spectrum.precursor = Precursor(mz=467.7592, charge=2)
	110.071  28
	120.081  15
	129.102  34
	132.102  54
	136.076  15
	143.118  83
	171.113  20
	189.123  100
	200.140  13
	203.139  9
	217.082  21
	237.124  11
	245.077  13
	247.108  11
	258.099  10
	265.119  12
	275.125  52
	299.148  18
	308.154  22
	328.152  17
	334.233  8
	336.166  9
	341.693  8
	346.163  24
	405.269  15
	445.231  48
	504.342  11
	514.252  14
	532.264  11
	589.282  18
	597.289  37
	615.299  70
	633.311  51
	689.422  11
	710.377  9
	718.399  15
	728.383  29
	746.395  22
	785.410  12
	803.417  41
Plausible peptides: {"HHAVSTLGI": "99%"}
Formula: C41H67N13O12
Calculated mass: 933.5032 Da
Mass error: +0.7 ppm
Explained intensity: 62%
Source protein: Inactive hydroxysteroid dehydrogenase-like protein 1 (HSDL1, Q3SXM5)
Annotated peaks: 132.10 y1 | 189.12 y2 | 275.13 b2 | 346.16 b3 | 445.23 b4 | 532.26 b5 | 633.31 b6 | 746.40 b7 | 803.42 b8 | 171.11 y2-H2O | 328.15 b3-H2O | 514.25 b5-H2O | 615.30 b6-H2O | 308.15 b6-H2O++ | 728.38 b7-H2O | 785.41 b8-H2O | 718.40 a7 | 110.07 immonium H

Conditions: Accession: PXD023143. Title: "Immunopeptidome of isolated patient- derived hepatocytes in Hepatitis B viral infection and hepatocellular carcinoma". Sample: Homo sapiens. Recorded for this sample: extract: HLA-I bound peptides (immunoprecipitation). Note that the peptides were measured with no protease digestion. Instrument and fragmentation method: Orbitrap Fusion Lumos, HCD.